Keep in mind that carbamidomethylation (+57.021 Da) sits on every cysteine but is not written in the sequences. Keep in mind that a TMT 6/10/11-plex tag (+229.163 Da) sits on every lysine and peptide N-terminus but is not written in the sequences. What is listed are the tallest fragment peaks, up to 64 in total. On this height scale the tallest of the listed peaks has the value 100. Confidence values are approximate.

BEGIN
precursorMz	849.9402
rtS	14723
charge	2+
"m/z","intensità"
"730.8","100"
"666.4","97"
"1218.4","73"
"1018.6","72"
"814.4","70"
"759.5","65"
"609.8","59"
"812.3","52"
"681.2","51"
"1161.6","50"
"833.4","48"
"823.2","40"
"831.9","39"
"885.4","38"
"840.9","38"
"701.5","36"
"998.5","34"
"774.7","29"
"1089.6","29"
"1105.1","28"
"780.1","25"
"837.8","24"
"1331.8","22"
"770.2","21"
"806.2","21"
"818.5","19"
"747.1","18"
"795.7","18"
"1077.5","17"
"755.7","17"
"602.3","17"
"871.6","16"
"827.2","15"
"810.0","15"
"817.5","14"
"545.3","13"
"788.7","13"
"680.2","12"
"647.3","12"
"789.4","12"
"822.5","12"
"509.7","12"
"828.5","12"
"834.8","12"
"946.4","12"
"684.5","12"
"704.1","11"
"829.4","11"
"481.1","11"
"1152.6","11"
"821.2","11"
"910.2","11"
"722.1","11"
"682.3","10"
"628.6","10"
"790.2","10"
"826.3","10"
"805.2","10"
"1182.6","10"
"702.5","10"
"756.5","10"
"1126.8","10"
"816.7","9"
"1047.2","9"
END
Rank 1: ASDVVLGFAELEGY (prob. 0.99)
Modified residues: only the fixed ones | Elemental formula: C75[13C]4H120N15[15N]O25 | Monoisotopic mass: 1697.8715 Da | Share of listed intensity explained: 28% | Bond coverage: 8 of 13 | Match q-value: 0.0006 | Source protein: Galactose mutarotase (Galm, Q66HG4) | Precursor neutral mass: 1697.866 Da | Termini: one end was not made by the enzyme
Fragment ions:
481.1	y4
602.3	b4
681.2	y6
682.3	y6 iso1
701.5	b5
702.5	b5 iso1
814.4	b6
840.9	p-H2O^2
871.6	b7
885.4	y8
998.5	y9
1018.6	b8
1089.6	b9
1331.8	b11

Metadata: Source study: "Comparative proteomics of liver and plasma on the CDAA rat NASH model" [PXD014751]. Sample from Rattus norvegicus. Conditions of this sample: strain: Han Wistar (RjHan:WI); time: 12 weeks on diet; diet: CDAA and CSAA animals mixed in one TMT plex. The peptides result from digestion with trypsin. The fragmentation method was CID, and the measurements were made on Orbitrap Fusion Lumos. Fragment tolerance: 0.5 m/z.